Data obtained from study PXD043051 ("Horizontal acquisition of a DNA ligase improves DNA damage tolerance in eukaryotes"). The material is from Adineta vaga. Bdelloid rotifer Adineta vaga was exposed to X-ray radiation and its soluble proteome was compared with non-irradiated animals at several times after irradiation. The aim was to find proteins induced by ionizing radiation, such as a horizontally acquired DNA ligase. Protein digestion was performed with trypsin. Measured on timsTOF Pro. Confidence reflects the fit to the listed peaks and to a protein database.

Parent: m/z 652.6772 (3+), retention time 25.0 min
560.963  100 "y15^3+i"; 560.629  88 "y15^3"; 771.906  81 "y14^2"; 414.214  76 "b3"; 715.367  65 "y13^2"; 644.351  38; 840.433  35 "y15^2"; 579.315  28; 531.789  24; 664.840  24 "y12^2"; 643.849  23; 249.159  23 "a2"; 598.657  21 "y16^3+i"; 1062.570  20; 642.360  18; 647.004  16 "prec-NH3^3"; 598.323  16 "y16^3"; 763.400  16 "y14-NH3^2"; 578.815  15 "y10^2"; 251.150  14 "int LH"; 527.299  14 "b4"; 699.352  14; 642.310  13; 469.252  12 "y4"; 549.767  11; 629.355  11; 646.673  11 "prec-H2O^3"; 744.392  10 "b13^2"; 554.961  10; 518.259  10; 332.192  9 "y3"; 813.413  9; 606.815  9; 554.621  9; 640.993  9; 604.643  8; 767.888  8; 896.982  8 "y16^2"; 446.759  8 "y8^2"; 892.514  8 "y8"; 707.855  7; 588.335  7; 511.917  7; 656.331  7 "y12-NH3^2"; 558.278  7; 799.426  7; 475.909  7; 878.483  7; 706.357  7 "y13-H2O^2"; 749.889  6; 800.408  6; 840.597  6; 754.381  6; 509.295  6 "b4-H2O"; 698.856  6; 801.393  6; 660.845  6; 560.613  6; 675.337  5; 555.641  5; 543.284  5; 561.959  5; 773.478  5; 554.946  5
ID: YLHITGDTYGRPIHGQK
Assignment confidence: 99%
Precursor mass error: +4.3 ppm; Intensity explained: 63%; Cleavages seen: 9 of 16; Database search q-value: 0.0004; Neutral mass: 1955.010 Da; Residues whose order the peaks leave open: G6-D7, T8-Y9, G10-I13, G15-K17